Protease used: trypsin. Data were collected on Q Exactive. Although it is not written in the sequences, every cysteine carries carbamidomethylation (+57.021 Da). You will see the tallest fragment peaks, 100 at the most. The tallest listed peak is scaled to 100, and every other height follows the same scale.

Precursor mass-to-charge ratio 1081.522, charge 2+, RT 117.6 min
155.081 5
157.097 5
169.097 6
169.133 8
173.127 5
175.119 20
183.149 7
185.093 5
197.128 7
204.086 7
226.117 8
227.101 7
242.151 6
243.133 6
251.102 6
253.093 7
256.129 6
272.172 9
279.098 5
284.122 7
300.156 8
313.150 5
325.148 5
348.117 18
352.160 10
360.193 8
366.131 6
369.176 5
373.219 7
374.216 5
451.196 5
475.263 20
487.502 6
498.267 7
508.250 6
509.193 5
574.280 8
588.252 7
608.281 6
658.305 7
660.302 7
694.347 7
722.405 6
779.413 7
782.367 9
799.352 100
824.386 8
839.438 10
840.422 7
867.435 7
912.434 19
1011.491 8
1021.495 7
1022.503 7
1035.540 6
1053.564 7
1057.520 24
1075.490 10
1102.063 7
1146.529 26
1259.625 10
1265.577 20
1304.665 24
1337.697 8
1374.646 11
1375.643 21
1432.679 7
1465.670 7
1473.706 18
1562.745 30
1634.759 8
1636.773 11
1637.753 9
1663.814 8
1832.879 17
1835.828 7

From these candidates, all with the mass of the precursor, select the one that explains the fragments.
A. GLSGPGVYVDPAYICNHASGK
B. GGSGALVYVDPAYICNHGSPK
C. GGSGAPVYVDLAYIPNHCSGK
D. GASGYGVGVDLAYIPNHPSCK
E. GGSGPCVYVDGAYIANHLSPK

Chosen: C (GGSGAPVYVDLAYIPNHCSGK). b and y ions matched: 0 for A, 6 for B, 11 for C, 0 for D and 0 for E.

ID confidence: firm, 99%
Peak labels: 226.117 = int(GAP), 300.156 = int(DLA), 313.150 = int(SGAP), 360.193 = int(PVY), 451.196 = y4, 508.250 = b7-H2O, 509.193 = int(PNHC), 588.252 = y5, 799.352 = y7, 912.434 = y8, 1075.490 = y9, 1146.529 = y10, 1259.625 = y11, 1374.646 = y12, 1473.706 = y13, 1636.773 = y14, 1832.879 = y16